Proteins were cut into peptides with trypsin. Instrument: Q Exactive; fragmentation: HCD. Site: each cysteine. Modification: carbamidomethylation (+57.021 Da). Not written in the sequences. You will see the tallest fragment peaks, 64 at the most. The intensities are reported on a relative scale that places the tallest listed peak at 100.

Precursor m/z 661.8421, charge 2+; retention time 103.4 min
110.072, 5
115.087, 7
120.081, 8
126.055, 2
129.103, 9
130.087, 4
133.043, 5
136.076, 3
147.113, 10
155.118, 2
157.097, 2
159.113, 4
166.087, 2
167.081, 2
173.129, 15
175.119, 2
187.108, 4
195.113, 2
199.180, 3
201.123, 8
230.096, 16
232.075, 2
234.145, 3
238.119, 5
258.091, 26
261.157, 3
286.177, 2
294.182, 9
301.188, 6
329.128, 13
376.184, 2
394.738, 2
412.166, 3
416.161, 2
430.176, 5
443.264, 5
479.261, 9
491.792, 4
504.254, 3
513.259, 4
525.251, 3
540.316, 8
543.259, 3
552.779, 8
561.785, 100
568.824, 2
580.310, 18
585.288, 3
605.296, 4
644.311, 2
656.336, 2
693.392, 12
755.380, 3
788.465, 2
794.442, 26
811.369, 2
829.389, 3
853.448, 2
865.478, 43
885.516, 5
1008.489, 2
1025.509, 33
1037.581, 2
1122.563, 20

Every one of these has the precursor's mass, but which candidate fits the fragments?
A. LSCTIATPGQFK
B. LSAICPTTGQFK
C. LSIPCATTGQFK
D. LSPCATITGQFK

It's D: LSPCATITGQFK.

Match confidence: firm, 99%
Explained peaks: [(120.081, "Imm-F"), (129.103, "y1-H2O"), (130.087, "y1-NH3"), (133.043, "Imm-C(cam)"), (147.113, "y1"), (173.129, "a2"), (201.123, "b2"), (230.096, "internal PC-CO"), (232.075, "internal CA"), (258.091, "internal PC"), (294.182, "y2"), (329.128, "internal PCA"), (416.161, "internal SPCA"), (430.176, "internal PCAT"), (479.261, "y4"), (504.254, "y9-H2O(2+)"), (513.259, "y9(2+)"), (543.259, "internal PCATI"), (552.779, "y10-H2O(2+)"), (561.785, "y10(2+)"), (580.310, "y5"), (605.296, "y11(2+)"), (644.311, "internal PCATIT"), (693.392, "y6"), (794.442, "y7"), (865.478, "y8"), (1008.489, "y9-NH3"), (1025.509, "y9"), (1122.563, "y10")]
Probable second peptide in the scan: SVVALHNLIDNK, charge 2, m/z 661.87; its peaks: b2 187.108, y2 261.157, b3 286.177, y3 376.184, y7 853.448, y9 1037.581